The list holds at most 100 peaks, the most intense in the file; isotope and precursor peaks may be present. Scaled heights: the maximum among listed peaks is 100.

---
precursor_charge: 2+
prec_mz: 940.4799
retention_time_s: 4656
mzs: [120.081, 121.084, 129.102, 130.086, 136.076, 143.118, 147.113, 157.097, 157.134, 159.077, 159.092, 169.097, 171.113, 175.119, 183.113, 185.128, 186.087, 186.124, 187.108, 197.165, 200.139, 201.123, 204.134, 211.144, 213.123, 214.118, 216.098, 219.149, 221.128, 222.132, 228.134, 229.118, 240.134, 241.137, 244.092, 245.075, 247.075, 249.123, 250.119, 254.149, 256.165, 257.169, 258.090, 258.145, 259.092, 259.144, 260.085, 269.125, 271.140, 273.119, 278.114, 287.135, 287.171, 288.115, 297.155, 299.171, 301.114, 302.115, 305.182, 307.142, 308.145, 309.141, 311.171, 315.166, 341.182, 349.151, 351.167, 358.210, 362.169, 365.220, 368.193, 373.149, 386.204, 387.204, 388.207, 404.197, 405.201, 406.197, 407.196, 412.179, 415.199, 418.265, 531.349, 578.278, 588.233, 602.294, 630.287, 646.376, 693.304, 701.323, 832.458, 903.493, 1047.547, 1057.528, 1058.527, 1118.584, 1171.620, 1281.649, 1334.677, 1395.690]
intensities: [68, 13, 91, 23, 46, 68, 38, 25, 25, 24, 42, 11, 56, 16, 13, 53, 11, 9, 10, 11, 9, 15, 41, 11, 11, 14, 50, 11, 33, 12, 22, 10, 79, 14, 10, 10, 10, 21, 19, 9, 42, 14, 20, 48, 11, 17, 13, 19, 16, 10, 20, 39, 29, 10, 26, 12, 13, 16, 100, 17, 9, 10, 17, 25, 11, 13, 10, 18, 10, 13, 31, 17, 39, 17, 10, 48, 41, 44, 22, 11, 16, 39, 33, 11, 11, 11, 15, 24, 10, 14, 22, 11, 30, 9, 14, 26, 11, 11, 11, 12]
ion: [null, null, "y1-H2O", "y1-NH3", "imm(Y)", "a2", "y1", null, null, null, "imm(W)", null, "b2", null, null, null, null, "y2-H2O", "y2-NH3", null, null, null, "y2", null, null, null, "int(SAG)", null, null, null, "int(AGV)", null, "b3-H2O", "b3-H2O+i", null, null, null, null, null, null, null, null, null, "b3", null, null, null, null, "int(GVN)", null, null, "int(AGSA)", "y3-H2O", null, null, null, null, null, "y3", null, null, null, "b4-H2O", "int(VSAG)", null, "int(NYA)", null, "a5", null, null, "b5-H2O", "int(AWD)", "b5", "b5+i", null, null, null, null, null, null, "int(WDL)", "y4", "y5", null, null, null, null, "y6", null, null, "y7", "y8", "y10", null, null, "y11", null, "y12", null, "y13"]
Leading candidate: AVSAGVNYAGSAWDLITGK, 0.99
Precursor mass error: -1.2 ppm; Intensity explained: 53%; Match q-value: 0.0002; From protein: Alcohol dehydrogenase, iron-containing (TDE_1915, Q73LF0); Neutral mass: 1878.945 Da; Order not fixed by the main ion series: A1-V2, A4-G5, G10-S11

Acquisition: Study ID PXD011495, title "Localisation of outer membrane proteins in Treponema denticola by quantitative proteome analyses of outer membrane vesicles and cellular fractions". Taxon: Treponema denticola ATCC 35405. The sample: strain: ATCC 35405. Protein digestion was performed with trypsin. Source instrument: Q Exactive.